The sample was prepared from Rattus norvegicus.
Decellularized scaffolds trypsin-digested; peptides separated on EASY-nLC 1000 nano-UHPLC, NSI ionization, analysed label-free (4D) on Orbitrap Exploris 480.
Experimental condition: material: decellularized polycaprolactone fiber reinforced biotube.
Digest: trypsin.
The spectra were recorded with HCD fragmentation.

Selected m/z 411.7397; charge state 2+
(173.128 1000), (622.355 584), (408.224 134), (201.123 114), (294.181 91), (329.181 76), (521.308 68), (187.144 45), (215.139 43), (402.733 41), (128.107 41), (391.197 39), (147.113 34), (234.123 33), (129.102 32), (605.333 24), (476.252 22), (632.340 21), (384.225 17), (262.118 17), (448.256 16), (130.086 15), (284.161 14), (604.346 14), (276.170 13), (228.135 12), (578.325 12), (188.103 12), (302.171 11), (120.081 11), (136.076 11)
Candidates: {"SITLNFK": "high"}
PTMs: none | Chemical formula: C38H63N9O11 | Calculated monoisotopic mass: 821.4647 Da | Observed mass: 821.465 Da
Interpreted peaks:
147.11	y1
294.18	y2
408.22	y3
521.31	y4
622.36	y5
201.12	b2
302.17	b3
129.10	y1-H2O
130.09	y1-NH3
276.17	y2-H2O
391.20	y3-NH3
604.35	y5-H2O
605.33	y5-NH3
284.16	b3-H2O
173.13	a2
402.73	p-H2O^2+
187.14	int(IT-CO)
215.14	int(IT)
228.14	int(LN)
234.12	int(NF-CO)
262.12	int(NF)
329.18	int(TLN)
476.25	int(TLNF)
120.08	imm(F)